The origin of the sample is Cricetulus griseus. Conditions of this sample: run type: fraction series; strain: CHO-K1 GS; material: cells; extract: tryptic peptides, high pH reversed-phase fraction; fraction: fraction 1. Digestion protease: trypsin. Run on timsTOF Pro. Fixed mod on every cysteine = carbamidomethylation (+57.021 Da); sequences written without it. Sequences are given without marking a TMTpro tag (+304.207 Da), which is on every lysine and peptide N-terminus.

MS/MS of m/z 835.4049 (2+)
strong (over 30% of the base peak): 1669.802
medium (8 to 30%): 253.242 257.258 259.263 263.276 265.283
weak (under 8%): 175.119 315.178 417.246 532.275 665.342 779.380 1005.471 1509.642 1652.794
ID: GSTDNLMDDIER
Reliability: 90%
Modified residues: only the fixed ones
Formula: C61[13C]7H113N17[15N]2O27S
Monoisotopic mass: 1668.7950 Da
Intensity explained: 68%
Cleavages seen: 5 of 11
Labelled peaks:
175.119  y1
417.246  y3
532.275  y4
665.342  b4
779.380  b5
1005.471  y8
1669.802  precursor